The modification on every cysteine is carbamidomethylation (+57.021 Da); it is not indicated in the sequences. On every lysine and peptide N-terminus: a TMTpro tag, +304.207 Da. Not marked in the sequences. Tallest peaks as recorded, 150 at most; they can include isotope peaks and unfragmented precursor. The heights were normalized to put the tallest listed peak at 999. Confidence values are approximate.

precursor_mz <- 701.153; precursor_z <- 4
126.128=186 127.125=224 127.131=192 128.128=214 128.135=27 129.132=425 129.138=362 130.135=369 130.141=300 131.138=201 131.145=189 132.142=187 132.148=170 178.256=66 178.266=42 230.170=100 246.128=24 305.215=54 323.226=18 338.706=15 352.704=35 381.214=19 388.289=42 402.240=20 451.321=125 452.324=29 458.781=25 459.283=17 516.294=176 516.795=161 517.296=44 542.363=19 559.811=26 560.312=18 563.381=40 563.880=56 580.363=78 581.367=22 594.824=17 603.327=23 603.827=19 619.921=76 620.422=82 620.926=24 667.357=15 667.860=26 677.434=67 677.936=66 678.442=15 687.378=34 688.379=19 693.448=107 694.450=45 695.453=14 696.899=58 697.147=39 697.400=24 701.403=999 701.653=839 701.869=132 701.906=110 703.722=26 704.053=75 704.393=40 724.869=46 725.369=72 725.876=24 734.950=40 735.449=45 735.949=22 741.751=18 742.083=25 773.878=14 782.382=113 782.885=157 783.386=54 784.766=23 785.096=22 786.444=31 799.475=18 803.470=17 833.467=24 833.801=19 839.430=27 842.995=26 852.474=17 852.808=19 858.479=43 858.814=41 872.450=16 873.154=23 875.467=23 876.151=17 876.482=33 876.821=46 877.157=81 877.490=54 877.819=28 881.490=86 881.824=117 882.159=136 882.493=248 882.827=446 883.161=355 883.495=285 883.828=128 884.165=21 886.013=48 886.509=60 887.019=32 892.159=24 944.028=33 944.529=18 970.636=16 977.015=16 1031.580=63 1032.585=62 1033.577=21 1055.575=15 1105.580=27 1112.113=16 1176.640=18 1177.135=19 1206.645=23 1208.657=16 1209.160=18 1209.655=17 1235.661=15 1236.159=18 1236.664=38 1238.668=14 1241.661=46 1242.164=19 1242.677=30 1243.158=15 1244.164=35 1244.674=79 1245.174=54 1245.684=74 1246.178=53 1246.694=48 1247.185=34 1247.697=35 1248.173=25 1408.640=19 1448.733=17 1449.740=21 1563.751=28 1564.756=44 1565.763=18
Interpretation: RGGEVLDSSQDDIKLEK
Conf.: 0.99
Molecular formula: C102[13C]21H208N26[15N]6O40
Theoretical neutral mass: 2800.5752 Da
Bond coverage: 13 of 16
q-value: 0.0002
Neutral mass: 2800.583 Da
Residues the ladder does not order: R1-E4
Fragment annotation:
ion	m/z
tag reporter	129.132
tag reporter	130.135
tag reporter	129.138
tag reporter	130.141
tag reporter	127.125
tag reporter	128.128
tag reporter	131.138
tag reporter	127.131
tag reporter	131.145
tag reporter	132.142
tag reporter	126.128
b7^2+	516.294
tag reporter	132.148
b7^2+ 13C	516.795
b12^2+ 13C	782.885
y1	451.321
b12^2+	782.382
y3	693.448
y5^2+ 13C	620.422
y2	580.363
y5^2+	619.921
b11^2+ 13C	725.369
y6^2+	677.434
y6^2+ 13C	677.936
b7	1031.580
b7 13C	1032.585
y10^2+ 13C	886.509
prec-NH3^4+	696.899
y4^2+ 13C	563.880
b12^2+ 13C2	783.386
intact tag	305.215
y10^2+	886.013
b11^2+	724.869
y3 13C	694.450
y7^2+ 13C	735.449
b12 13C	1564.756
b7^2+ 13C2	517.296
y4^2+	563.381
y7^2+	734.950
prec-NH3^4+ 13C	697.147
b4^2+	352.704
b4-NH3	687.378
b5-NH3	786.444
y1 13C	452.324
b12	1563.751
tag reporter	128.135
b8^2+	559.811
b14^3+	703.722
b6^2+	458.781
y5^2+ 13C2	620.926
b11^2+ 13C2	725.876
prec-NH3^4+ 13C2	697.400
b9^2+	603.327
y7^2+ 13C2	735.949
y2 13C	581.367
b11 13C	1449.740
b5^2+	402.240
b4-NH3 13C	688.379
b9^2+ 13C	603.827
b12 13C2	1565.763
b8^2+ 13C	560.312
b6^2+ 13C	459.283
b5	803.470
b11	1448.733
y6^2+ 13C2	678.442
b10^2+	667.357
y3 13C2	695.453

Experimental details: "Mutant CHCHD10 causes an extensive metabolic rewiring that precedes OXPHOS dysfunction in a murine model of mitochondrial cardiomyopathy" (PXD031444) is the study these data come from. Material from Mus musculus was analysed. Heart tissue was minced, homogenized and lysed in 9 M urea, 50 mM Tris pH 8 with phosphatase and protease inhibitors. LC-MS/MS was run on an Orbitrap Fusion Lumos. Sample conditions: material: heart. The proteins were cleaved with trypsin. MS/MS on Orbitrap Fusion Lumos, fragmentation by HCD.